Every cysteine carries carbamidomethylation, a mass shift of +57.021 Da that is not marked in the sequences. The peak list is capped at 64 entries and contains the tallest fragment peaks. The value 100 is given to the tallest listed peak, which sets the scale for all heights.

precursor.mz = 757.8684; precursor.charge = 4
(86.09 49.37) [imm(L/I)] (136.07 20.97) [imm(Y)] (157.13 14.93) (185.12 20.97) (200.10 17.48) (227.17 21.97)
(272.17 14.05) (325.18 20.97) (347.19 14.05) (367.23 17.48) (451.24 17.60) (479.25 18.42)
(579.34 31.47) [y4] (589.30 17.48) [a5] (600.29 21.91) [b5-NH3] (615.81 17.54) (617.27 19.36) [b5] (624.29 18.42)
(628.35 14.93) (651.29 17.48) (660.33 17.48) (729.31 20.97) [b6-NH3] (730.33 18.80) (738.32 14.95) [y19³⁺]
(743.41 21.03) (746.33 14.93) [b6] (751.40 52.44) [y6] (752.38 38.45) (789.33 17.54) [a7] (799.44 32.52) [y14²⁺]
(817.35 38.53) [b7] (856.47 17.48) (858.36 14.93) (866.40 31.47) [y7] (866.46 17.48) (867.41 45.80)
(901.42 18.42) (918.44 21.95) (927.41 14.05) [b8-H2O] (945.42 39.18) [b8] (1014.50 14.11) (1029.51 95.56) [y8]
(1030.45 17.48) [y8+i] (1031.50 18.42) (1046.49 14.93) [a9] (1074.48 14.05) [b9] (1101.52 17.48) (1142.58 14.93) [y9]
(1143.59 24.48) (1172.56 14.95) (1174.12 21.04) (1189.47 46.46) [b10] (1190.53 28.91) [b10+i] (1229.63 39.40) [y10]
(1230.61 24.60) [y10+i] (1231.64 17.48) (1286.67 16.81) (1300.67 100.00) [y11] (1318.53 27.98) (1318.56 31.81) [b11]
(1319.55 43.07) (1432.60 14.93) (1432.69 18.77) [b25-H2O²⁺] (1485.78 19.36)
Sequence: [Acetyl]-SSEDREAQEDELLALASIYDGDEFRK, 99%
Modified residues: acetylation on the N-terminus | Formula: C128H198N34O51 | Calculated monoisotopic mass: 3027.3945 Da | Bond coverage: 15 of 25 | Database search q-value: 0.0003 | Residues whose order the peaks leave open: S1-R5, L13-L15, G21-D22, E23-K26

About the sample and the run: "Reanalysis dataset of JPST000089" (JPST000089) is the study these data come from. Derived from Homo sapiens. The sample: strain: TIG-120; material: dermal fibroblast cells. Protein cleavage by trypsin. Instrument used: TripleTOF 5600. Expect fragment mass errors of up to 0.5 m/z.